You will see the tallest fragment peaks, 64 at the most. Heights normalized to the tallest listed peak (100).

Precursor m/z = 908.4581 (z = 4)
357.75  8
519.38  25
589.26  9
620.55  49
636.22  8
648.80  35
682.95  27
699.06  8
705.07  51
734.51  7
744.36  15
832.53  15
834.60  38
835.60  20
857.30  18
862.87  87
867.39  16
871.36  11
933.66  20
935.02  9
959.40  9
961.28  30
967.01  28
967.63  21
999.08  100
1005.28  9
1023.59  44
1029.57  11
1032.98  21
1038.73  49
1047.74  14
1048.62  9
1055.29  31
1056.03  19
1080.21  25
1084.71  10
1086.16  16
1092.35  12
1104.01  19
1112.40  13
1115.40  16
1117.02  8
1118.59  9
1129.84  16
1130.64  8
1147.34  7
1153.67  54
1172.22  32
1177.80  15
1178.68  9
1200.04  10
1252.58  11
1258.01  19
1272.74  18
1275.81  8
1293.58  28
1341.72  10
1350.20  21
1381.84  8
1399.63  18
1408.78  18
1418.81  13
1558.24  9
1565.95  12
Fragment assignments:
* 519.38 = y4
* 620.55 = y5
* 834.60 = y7
* 933.66 = y8
* 1112.40 = y20^2
* 648.80 = b11^2
* 1408.78 = b12
* 705.07 = b12^2
* 1115.40 = b20^2
* 1293.58 = b23^2
* 862.87 = b23^3
* 1399.63 = b25^2
* 1272.74 = y11-17
* 967.01 = y17^2 or b26^3
* 835.60 = y7 M+1
Possible identities:
  SGNTFRPEVH(+57.02)LLPPPSEELALNELVTLTC(+57.02)LAR | speculative
  (+57.02)-SGNTFRPEVHLLPPPSEELALNELVTLTC(+57.02)LAR | speculative
Same sequence; the site is what is uncertain.

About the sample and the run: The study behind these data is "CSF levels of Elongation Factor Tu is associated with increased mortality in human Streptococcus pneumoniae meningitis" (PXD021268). The biological material was derived from Homo sapiens. The digest was prepared with trypsin. Instrument used: LTQ Orbitrap. Fragmentation used: CID. Low-resolution MS/MS; allow 0.5 m/z on fragment masses.